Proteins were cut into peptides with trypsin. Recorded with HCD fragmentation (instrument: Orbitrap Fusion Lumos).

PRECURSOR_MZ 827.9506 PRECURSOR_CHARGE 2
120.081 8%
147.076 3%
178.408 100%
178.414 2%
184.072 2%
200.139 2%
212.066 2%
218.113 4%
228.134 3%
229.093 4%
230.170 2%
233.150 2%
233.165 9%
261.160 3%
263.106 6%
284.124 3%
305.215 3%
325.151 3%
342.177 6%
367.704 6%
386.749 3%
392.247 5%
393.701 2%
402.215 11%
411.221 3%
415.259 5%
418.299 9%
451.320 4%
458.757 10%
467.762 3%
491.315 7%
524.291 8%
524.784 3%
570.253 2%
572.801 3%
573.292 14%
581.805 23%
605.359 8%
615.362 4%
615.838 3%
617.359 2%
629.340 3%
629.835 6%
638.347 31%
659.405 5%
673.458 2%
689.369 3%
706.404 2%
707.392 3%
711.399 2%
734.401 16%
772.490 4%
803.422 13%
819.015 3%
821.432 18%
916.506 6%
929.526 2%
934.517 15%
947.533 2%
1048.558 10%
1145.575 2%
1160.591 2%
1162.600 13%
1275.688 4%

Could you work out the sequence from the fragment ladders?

For precursor m/z 827.9506 and charge 2+: neutral mass 1653.887 Da.

b ions: N-terminus first, starting mass one proton (1.007):
b1 392.247: +391.240 = S with the terminal +304.21
b2 491.315: +99.068 = V
b3 605.359: +114.044 = N
b4 734.401: +129.042 = E
b5 821.432: +87.031 = S
b6 934.517: +113.085 = L/I
b7 1048.558: +114.041 = N
b8 1162.600: +114.042 = N
b9 1275.688: +113.088 = L/I
From the last b ion to the whole peptide (MH+ - H2O): 361.20 = a gap of unknown composition

Reading, N- to C-terminus: [TMTpro]-SVNESLNNL[361.20 Da] (unresolved stretches are given as masses). Read L as L or I.

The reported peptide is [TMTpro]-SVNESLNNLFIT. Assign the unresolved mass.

Gap 361.20 -> FIT (361.200)
Total: 1653.890 Da calculated, 1653.887 Da from the precursor.

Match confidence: high
Annotation:
| m/z | ion |
|---|---|
| 120.081 | immonium F |
| 233.150 | y2 |
| 305.215 | whole tag |
| 342.177 | internal-LNN |
| 392.247 | b1 |
| 491.315 | b2 |
| 605.359 | b3 |
| 706.404 | a4 |
| 734.401 | b4 |
| 803.422 | b5-H2O |
| 821.432 | b5 |
| 916.506 | b6-H2O |
| 934.517 | b6 |
| 1048.558 | b7 |
| 1145.575 | b8-NH3 |
| 1162.600 | b8 |
| 1275.688 | b9 |